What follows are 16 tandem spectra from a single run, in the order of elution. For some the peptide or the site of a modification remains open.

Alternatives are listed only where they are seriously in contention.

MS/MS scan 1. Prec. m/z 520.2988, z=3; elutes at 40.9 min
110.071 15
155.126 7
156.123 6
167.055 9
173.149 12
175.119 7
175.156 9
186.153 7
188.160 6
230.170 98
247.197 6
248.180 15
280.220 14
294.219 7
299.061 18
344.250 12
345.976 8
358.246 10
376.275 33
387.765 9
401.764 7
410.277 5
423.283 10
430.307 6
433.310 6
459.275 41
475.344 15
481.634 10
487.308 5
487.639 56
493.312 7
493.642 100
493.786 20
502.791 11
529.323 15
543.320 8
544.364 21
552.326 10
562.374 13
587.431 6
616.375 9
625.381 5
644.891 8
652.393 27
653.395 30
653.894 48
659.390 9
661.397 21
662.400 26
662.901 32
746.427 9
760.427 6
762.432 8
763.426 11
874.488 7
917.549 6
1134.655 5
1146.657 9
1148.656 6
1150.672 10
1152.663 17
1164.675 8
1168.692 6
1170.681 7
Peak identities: tag ion (230.170); b1^2+ (294.219); b2^2+ (358.246); y1 (376.275); b3^2+ (401.764); b4^2+ (459.275); y2 (475.344); parent-H3PO4^3+ (487.639); b5-H3PO4^2+ (493.786); b6-H3PO4^2+ (543.320); y3-H3PO4 (544.364); b1 (587.431); y4-H3PO4 (659.390); y5-H3PO4 (746.427); y6-H3PO4 (874.488); b4 (917.549)
Peptide call: (+229.16)-K(+229.16)QSDS(+79.97)VK(+229.16)
Reliability: very strong

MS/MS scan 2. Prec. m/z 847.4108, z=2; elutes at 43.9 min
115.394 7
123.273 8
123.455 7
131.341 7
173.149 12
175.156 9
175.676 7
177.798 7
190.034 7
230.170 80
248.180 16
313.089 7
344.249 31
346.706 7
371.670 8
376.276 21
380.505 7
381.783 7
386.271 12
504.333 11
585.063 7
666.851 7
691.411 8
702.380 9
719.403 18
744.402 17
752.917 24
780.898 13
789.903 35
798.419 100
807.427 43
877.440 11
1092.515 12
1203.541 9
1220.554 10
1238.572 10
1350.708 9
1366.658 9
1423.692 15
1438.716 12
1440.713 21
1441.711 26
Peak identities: tag ion (230.170); y1 (376.276); b1 (386.271); y2 (504.333); a4 (691.411); b4-NH3 (702.380); b4 (719.403); parent-H3PO4^2+ (798.419); y6-H3PO4 (877.440); b8-H3PO4 (1092.515); b9-H3PO4 (1220.554)
Peptide call: (+229.16)-RGFEGSC(+57.02)S(+79.97)QK(+229.16)
Reliability: moderate
Also possible: (+229.16)-RGFEGS(+79.97)C(+57.02)SQK(+229.16) (very weak)

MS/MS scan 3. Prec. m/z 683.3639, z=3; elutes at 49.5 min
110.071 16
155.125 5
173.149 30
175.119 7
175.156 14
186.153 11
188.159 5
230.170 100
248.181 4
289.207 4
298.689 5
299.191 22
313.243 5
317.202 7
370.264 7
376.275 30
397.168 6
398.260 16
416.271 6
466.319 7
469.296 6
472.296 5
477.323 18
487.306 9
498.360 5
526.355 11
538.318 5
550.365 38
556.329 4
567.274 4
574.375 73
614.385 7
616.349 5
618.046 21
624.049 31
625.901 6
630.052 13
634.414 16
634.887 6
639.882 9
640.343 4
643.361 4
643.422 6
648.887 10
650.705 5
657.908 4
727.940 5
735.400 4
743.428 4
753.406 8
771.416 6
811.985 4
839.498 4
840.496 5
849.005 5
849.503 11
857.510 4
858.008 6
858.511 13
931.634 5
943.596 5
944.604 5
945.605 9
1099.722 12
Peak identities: tag ion (230.170); y1 (376.275); b1 (397.168); b2-H3PO4 (398.260); y4^2+ (466.319); b3-H3PO4 (469.296); y2 (477.323); PAK(+229.16) internal (526.355); y6^2+ (550.365); b4-H3PO4 (556.329); b3 (567.274); y3 (574.375); parent-H3PO4^3+ (650.705); y10-H3PO4^2+ (727.940); y4 (931.634); y6 (1099.722)
Peptide call: (+229.16)-S(+79.97)VASS(+79.97)QPAK(+229.16)PTK(+229.16)
Reliability: weak
Also possible: (+229.16)-S(+79.97)VAS(+79.97)SQPAK(+229.16)PTK(+229.16) (very weak); (+229.16)-SVAS(+79.97)S(+79.97)QPAK(+229.16)PTK(+229.16) (very weak)

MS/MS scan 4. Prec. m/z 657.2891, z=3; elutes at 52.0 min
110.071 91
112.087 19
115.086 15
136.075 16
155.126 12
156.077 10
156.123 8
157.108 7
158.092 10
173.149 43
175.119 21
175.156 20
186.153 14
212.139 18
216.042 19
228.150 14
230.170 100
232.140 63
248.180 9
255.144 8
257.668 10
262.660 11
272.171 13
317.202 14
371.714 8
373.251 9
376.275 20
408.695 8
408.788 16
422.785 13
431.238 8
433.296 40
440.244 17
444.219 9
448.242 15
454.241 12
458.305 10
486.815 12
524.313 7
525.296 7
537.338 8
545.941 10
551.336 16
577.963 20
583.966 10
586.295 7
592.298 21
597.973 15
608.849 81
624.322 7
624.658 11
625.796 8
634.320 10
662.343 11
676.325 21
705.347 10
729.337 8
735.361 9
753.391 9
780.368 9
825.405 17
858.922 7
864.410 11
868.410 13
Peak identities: immonium H (110.071); immonium R-NH3 (112.087); immonium Y (136.075); y1-H2O (157.108); y1-NH3 (158.092); y1 (175.119); b2-H3PO4^2+ (228.150); tag ion (230.170); y2-NH3 (255.144); y2 (272.171); y9^2+ (625.796); y5-NH3 (705.347); y6-NH3 (868.410)
Peptide call: (+229.16)-S(+79.97)RS(+79.97)PMHYMYRPR
Reliability: weak
Also possible: (+229.16)-SRS(+79.97)PMHY(+79.97)MYRPR (very weak); (+229.16)-S(+79.97)RSPMHY(+79.97)MYRPR (very weak)

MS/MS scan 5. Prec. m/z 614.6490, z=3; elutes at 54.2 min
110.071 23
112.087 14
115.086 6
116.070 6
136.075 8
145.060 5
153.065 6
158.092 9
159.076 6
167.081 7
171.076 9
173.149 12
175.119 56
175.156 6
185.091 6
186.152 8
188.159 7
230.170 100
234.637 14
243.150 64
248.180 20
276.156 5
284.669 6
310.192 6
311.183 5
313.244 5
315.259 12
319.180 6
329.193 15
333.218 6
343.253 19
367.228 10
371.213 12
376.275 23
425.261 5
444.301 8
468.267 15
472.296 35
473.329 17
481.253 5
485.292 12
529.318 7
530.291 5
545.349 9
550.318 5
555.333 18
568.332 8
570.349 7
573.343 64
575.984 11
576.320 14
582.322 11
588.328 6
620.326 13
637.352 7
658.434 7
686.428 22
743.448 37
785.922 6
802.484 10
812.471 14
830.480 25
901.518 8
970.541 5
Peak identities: immonium R-NH3 (112.087); GS internal (145.060); y1-NH3 (158.092); SA internal (159.076); y1 (175.119); tag ion (230.170); y4-NH3^2+ (234.637); y4^2+ (243.150); y5-H3PO4^2+ (284.669); PGR internal (311.183); a1 (315.259); b1 (343.253); y3-NH3 (371.213); a2 (444.301); y4-NH3 (468.267); b2 (472.296); y4 (485.292); a3 (545.349); b3-H2O (555.333); y5-H3PO4 (568.332); b3 (573.343); a4 (658.434); b4 (686.428); b5 (743.448); a6 (802.484); b6-H2O (812.471); b6 (830.480); b7 (901.518); b8-H2O (970.541)
Peptide call: (+229.16)-LETLGSASTST(+79.97)PGRR
Reliability: strong

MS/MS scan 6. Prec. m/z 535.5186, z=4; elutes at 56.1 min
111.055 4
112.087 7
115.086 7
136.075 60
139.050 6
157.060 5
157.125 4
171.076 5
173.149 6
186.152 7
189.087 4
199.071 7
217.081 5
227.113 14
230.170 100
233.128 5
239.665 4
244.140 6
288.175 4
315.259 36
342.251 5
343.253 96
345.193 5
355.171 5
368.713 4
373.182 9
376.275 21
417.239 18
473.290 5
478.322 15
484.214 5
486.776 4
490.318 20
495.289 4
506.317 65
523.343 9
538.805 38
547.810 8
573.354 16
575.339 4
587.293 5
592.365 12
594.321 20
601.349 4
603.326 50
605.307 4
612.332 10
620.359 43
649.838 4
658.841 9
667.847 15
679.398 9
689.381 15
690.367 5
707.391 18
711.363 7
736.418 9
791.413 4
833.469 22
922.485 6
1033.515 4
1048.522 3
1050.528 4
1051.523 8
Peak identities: immonium R-NH3 (112.087); immonium Y (136.075); SE-CO internal (189.087); SE-H2O internal (199.071); SE internal (217.081); tag ion (230.170); SR internal (244.140); a1 (315.259); b1 (343.253); ESR-H2O internal (355.171); y4-H3PO4^2+ (368.713); ESR internal (373.182); y1 (376.275); y5-H3PO4^2+ (417.239); y2-NH3 (473.290); a2 (478.322); y2 (490.318); y6-H3PO4^2+ (495.289); b2 (506.317); y7-H3PO4^2+ (538.805); y3-H3PO4 (573.354); a3 (592.365); b3 (620.359); y9-H3PO4^2+ (667.847); a4 (679.398); b4-H2O (689.381); b4-NH3 (690.367); b4 (707.391); y10-H3PO4^2+ (711.363); y4-H3PO4 (736.418); y5-H3PO4 (833.469)
Peptide call: (+229.16)-LYNSEESRPYT(+79.97)NK(+229.16)
Reliability: very strong

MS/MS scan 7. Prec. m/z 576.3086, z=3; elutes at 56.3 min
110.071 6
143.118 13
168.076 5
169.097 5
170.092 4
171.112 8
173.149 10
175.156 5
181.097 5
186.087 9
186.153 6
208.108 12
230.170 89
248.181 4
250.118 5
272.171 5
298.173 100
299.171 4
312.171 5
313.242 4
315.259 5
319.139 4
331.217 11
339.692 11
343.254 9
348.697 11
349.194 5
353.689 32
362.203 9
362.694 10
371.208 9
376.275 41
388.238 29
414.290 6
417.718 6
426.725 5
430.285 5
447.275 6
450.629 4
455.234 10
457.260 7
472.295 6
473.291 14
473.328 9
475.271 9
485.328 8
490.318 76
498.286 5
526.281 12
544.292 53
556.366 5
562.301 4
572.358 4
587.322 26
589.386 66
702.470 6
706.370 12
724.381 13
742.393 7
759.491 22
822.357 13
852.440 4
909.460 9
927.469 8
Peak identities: GI-CO internal (143.118); GI internal (171.112); QG internal (186.087); tag ion (230.170); QGI internal (299.171); b1 (331.217); y1 (376.275); b2 (388.238); a3 (447.275); b3-H2O (457.260); y2-NH3 (473.291); b3 (475.271); y2 (490.318); b4-H3PO4 (544.292); y3-NH3 (572.358); y3 (589.386); y4 (702.470); b6-H3PO4 (742.393); y5 (759.491); b6-H2O (822.357); b8-H3PO4 (927.469)
Peptide call: (+229.16)-TGSS(+79.97)PTQGIVNK(+229.16)
Reliability: moderate
Also possible: (+229.16)-TGSSPT(+79.97)QGIVNK(+229.16) (very weak)

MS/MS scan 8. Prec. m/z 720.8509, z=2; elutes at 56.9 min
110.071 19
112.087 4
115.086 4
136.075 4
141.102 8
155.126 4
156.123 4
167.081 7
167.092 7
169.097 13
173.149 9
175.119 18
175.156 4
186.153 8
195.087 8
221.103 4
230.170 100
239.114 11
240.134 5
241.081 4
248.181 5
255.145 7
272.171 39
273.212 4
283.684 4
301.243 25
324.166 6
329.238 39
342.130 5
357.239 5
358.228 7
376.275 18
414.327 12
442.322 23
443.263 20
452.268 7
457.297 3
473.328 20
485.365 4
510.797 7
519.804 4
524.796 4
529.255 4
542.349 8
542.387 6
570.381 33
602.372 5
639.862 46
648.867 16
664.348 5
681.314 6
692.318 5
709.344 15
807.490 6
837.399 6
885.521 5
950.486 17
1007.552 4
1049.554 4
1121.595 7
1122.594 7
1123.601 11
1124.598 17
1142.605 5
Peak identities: immonium R-NH3 (112.087); y1 (175.119); tag ion (230.170); y2-NH3 (255.145); y2 (272.171); a1 (301.243); b1 (329.238); a2 (414.327); b2 (442.322); y5-H3PO4 (529.255); a3 (542.387); b3 (570.381); b6-CH4SO (807.490)
Peptide call: (+229.16)-VIQPM(+15.99)GMS(+79.97)PR
Reliability: strong

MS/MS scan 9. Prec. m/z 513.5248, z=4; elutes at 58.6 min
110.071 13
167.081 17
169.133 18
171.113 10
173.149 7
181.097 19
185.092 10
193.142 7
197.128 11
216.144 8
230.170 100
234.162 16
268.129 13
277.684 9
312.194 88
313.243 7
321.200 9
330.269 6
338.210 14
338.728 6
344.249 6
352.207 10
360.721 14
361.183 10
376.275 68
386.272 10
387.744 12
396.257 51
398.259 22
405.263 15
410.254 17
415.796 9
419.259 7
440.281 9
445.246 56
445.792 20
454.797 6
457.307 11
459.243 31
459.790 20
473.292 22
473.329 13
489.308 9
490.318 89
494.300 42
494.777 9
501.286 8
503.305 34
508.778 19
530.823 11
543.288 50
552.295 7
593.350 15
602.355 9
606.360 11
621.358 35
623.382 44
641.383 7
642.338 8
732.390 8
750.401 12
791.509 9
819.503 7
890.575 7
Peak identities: SP-H2O internal (167.081); PV-CO internal (169.133); SP internal (185.092); PV internal (197.128); tag ion (230.170); b3^2+ (277.684); b4-H3PO4^2+ (312.194); b5-H3PO4^2+ (360.721); b4^2+ (361.183); y1 (376.275); b1 (386.272); b6-H3PO4^2+ (410.254); b2-NH3 (440.281); b2 (457.307); b6^2+ (459.243); b7-H3PO4^2+ (459.790); y2-NH3 (473.292); y2 (490.318); b8-H3PO4^2+ (503.305); b7^2+ (508.778); b8-H2O^2+ (543.288); b8^2+ (552.295); b10-H3PO4^2+ (602.355); y3 (621.358); b4-H3PO4 (623.382); b10-H2O^2+ (642.338); y4-H2O (732.390); y4 (750.401); b6-H3PO4 (819.503)
Peptide call: (+229.16)-RAPS(+79.97)PVVSPTEMNK(+229.16)
Reliability: very strong

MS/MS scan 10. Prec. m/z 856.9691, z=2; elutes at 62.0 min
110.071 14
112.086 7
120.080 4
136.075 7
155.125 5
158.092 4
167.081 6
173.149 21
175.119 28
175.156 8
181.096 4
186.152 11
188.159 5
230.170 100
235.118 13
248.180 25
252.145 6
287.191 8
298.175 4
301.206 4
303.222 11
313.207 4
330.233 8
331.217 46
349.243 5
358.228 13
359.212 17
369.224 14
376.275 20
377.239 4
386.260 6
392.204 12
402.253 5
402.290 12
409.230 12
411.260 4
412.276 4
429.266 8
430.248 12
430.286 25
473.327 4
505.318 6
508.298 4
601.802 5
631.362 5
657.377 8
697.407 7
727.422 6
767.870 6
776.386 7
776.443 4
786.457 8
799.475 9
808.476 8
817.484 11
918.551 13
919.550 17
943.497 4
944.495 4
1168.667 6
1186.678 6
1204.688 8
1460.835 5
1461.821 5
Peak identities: immonium H (110.071); immonium R-NH3 (112.086); y1-NH3 (158.092); y1 (175.119); tag ion (230.170); a1 (303.222); b1 (331.217); y3-NH3 (392.204); a2 (402.290); y3 (409.230); PTLV internal (411.260); b2-H2O (412.276); b2 (430.286); y4 (508.298); b5-H3PO4 (697.407); y8 (918.551)
Peptide call: (+229.16)-TVPST(+79.97)PTLVVPHR
Reliability: weak
Also possible: (+229.16)-TVPS(+79.97)TPTLVVPHR (very weak)

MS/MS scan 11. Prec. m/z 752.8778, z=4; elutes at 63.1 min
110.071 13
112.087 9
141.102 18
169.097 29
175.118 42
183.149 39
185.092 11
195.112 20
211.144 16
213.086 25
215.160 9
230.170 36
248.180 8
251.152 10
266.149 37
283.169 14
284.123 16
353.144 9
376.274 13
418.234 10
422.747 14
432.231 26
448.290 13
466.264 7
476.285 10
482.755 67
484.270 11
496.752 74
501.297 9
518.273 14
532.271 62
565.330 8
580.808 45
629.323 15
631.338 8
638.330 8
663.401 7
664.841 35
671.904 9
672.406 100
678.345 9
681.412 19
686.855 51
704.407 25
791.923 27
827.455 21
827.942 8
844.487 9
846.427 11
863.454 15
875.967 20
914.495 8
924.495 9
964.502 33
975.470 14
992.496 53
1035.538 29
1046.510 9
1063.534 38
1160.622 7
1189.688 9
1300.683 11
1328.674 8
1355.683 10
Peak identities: immonium H (110.071); immonium R-NH3 (112.087); AP-CO internal (141.102); AP internal (169.097); y1 (175.118); PL-CO internal (183.149); SP internal (185.092); PP internal (195.112); PL internal (211.144); PD internal (213.086); tag ion (230.170); b2^2+ (251.152); APP internal (266.149); y4^2+ (283.169); PDA internal (284.123); y7-H3PO4^2+ (422.747); b5^2+ (432.231); y8-H3PO4^2+ (466.264); PPAPL internal (476.285); b2-NH3 (484.270); b6^2+ (496.752); b2 (501.297); b7^2+ (532.271); y4 (565.330); b9^2+ (629.323); b3-NH3 (631.338); y12-H3PO4^2+ (638.330); b10^2+ (664.841); y13-H3PO4^2+ (686.855); y15-H3PO4^2+ (791.923); y7-H3PO4 (844.487); b5-NH3 (846.427); b5 (863.454); y18-H3PO4^2+ (924.495); a6 (964.502); b6-NH3 (975.470); b6 (992.496); a7 (1035.538); b7-NH3 (1046.510); b7 (1063.534); y11-H3PO4 (1160.622); a10 (1300.683); b10 (1328.674)
Peptide call: (+229.16)-RDFTNEAPPAPLPDASASPLS(+79.97)PHRR
Reliability: strong
Also possible: (+229.16)-RDFTNEAPPAPLPDASAS(+79.97)PLSPHRR (very weak)

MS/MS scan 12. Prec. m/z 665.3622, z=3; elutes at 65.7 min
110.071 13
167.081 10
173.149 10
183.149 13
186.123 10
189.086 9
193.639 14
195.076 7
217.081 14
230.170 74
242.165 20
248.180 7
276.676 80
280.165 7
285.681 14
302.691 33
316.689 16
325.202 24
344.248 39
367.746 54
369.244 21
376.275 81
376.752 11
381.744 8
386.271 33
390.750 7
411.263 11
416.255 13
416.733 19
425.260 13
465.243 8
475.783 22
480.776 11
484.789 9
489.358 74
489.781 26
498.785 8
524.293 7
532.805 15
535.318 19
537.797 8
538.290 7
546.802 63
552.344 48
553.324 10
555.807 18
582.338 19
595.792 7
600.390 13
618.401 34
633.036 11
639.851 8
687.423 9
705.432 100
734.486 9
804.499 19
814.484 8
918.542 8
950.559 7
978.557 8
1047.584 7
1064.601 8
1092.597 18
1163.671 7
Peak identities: SE-CO internal (189.086); b1^2+ (193.639); SE internal (217.081); tag ion (230.170); b2^2+ (242.165); b3-H3PO4^2+ (276.676); b4-H3PO4^2+ (325.202); y1 (376.275); b5-H3PO4^2+ (381.744); b1 (386.271); b6-H3PO4^2+ (425.260); b6-H2O^2+ (465.243); y2 (489.358); b7-H3PO4^2+ (489.781); y7^2+ (524.293); b8-H3PO4^2+ (546.802); b3-H3PO4 (552.344); b8^2+ (595.792); y3-H2O (600.390); y3 (618.401); b10-H3PO4^2+ (639.851); y4-H2O (687.423); y4 (705.432); y5 (804.499); y6 (918.542); b7-H3PO4 (978.557); y7 (1047.584); b8-H3PO4 (1092.597)
Peptide call: (+229.16)-RPS(+79.97)PLSENVSELK(+229.16)
Reliability: very strong

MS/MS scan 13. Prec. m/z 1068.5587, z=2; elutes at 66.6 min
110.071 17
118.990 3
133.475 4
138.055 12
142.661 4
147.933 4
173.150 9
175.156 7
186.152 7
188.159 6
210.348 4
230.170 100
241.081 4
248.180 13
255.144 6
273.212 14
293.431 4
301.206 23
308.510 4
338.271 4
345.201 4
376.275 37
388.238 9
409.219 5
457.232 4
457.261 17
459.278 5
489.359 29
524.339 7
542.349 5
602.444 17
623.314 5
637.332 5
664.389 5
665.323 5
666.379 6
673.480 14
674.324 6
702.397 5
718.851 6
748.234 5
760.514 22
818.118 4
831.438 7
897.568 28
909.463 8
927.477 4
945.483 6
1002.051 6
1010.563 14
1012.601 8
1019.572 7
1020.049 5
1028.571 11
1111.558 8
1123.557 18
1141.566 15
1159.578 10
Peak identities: immonium H (110.071); tag ion (230.170); a1 (273.212); b1 (301.206); y1 (376.275); b2 (388.238); HSAL internal (409.219); b3-H3PO4 (457.261); y2 (489.359); y3 (602.444); y4 (673.480); b12-H3PO4^2+ (718.851); y5 (760.514); y6 (897.568); y14-H2O^2+ (909.463); b7-H3PO4 (927.477); y7 (1012.601); parent-H3PO4^2+ (1019.572); b9-H3PO4 (1141.566)
Peptide call: (+229.16)-ASS(+79.97)LNENVDHSALLK(+229.16)
Reliability: strong

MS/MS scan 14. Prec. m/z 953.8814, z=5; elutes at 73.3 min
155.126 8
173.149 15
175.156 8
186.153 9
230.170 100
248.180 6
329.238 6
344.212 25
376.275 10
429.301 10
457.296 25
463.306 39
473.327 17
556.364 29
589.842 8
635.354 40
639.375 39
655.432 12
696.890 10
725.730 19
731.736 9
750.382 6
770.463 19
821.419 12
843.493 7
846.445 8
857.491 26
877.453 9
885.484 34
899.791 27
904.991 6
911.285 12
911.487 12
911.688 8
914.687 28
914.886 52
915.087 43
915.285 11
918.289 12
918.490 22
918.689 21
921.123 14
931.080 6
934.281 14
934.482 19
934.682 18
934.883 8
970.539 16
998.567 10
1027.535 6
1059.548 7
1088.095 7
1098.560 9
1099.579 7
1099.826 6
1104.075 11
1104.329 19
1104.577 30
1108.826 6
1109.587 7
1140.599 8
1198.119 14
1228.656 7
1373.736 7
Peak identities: tag ion (230.170); b1 (344.212); y1 (376.275); a2 (429.301); b2 (457.296); y2 (463.306); b3 (556.364); y7^2+ (589.842); y4 (635.354); y8^2+ (639.375); b4 (655.432); y9^2+ (696.890); y5 (750.382); b5 (770.463); y6 (821.419); y12-H3PO4^2+ (846.445); b11^2+ (857.491); b6 (885.484); parent-H3PO4^5+ (934.281); parent-H3PO4^5+ isotope (934.482); parent-H3PO4^5+ 2nd isotope (934.682); parent-H3PO4^5+ 3rd isotope (934.883); b13^2+ (970.539); b7 (998.567); b16^2+ (1140.599); b17^2+ (1198.119); b9 (1228.656)
Peptide call: (+229.16)-NIVVDDITEQK(+229.16)PEPQDDGK(+229.16)S(+79.97)TES(+79.97)DVK(+229.16)ADGDSK(+229.16)
Reliability: weak
Also possible: (+229.16)-NIVVDDITEQK(+229.16)PEPQDDGK(+229.16)S(+79.97)T(+79.97)ESDVK(+229.16)ADGDSK(+229.16) (weak); (+229.16)-NIVVDDITEQK(+229.16)PEPQDDGK(+229.16)ST(+79.97)ES(+79.97)DVK(+229.16)ADGDSK(+229.16) (very weak)

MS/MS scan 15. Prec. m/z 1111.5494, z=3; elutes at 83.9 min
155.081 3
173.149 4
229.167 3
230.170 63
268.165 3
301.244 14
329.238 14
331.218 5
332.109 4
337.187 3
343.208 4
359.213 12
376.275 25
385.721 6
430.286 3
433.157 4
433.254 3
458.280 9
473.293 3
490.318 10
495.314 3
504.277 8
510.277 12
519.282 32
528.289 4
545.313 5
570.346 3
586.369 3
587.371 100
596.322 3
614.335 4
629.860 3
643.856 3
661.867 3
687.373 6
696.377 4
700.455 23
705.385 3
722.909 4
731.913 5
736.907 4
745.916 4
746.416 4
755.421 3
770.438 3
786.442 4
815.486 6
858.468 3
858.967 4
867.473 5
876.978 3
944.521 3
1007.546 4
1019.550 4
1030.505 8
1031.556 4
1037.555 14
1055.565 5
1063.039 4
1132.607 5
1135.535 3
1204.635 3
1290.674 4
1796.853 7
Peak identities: PG internal (155.081); tag ion (230.170); PGL internal (268.165); a1 (331.218); SED internal (332.109); b1 (359.213); y1 (376.275); b5-H3PO4^2+ (385.721); a2 (430.286); TSED internal (433.157); b2 (458.280); y2-NH3 (473.293); y2 (490.318); b8-H3PO4^2+ (528.289); b3 (545.313); y3-NH3 (570.346); y3 (587.371); b4-H3PO4 (614.335); b11-H3PO4^2+ (661.867); y4 (700.455); b12-H3PO4^2+ (705.385); b5-H3PO4 (770.438); y5 (815.486); y6 (944.521); y7 (1031.556); b8-H3PO4 (1055.565); y8 (1132.607); b8-H2O (1135.535); y10 (1290.674)
Peptide call: (+229.16)-EVSS(+79.97)RPSTPGLSVVS(+79.97)GISATSEDIPNK(+229.16)
Reliability: moderate
Also possible: (+229.16)-EVSSRPST(+79.97)PGLSVVS(+79.97)GISATSEDIPNK(+229.16) (very weak); (+229.16)-EVSS(+79.97)RPSTPGLS(+79.97)VVSGISATSEDIPNK(+229.16) (very weak)

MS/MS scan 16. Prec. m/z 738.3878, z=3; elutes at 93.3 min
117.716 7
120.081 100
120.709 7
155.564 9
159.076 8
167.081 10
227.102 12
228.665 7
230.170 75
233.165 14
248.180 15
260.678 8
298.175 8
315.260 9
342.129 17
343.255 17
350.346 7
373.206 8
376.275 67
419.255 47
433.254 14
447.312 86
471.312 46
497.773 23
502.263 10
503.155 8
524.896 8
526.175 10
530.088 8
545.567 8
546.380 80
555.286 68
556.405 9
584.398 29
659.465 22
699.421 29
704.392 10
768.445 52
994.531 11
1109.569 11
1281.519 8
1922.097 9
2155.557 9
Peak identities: immonium F (120.081); PE internal (227.102); tag ion (230.170); a1 (315.260); PED internal (342.129); b1 (343.255); y1 (376.275); y2 (447.312); b2 (471.312); y3 (546.380); a3 (556.405); b3 (584.398); y4 (659.465); b4 (699.421); b5-H3PO4 (768.445); b7-H3PO4 (994.531); b8-H3PO4 (1109.569)
Peptide call: (+229.16)-LQLDS(+79.97)PEDAEFIVAK(+229.16)
Reliability: very strong

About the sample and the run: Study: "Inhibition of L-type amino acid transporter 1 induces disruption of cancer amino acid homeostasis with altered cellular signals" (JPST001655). The material is from Homo sapiens. The sample: material: biliary tract cancer cells; strain: KKU-100; time: 15 min; extract: Fe(III)-IMAC phosphopeptide enrichment. The sample was digested using trypsin. Mass spectrometer: Q Exactive.